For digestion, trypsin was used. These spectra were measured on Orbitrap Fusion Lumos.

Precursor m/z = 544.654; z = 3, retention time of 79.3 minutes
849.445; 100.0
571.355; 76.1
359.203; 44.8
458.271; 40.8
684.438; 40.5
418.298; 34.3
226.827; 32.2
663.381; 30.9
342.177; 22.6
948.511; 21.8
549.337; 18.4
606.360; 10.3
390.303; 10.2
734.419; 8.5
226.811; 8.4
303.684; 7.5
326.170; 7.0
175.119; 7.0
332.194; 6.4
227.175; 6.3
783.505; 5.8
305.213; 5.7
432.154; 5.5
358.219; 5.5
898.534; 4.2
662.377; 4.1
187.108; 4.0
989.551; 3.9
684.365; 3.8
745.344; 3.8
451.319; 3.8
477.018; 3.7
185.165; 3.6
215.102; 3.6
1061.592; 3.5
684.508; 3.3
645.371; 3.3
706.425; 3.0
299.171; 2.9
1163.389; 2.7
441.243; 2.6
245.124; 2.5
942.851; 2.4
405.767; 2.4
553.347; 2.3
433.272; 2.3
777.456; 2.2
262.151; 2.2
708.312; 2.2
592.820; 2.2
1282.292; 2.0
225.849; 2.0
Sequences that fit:
1. [+304.2071]-IMGGADVILVPSR: 0.99
Elemental formula: C66[13C]7H127N17[15N]2O20S | Theoretical neutral mass: 1630.9401 Da | Intensity explained: 80% | Bond coverage: 12 of 12 | Order taken from the database: none
Annotation: 175.119 (y(1)), 262.151 (y(2)), 359.203 (y(3)), 458.271 (y(4)), 571.355 (y(5)), 684.438 (y(6)), 783.505 (y(7)), 898.534 (y(8)), 418.298 (b(1)), 549.337 (b(2)), 606.360 (b(3)), 663.381 (b(4)), 734.419 (b(5)), 849.445 (b(6)), 948.511 (b(7)), 1061.592 (b(8)), 245.124 (y(2)-NH3), 342.177 (y(3)-NH3), 441.243 (y(4)-NH3), 553.347 (y(5)-H2O), 645.371 (b(4)-H2O), 390.303 (a(1)), 706.425 (a(5)), 187.108 (int(DV-CO)), 215.102 (int(DV)), 227.175 (int(IL)), 305.213 (tag ion)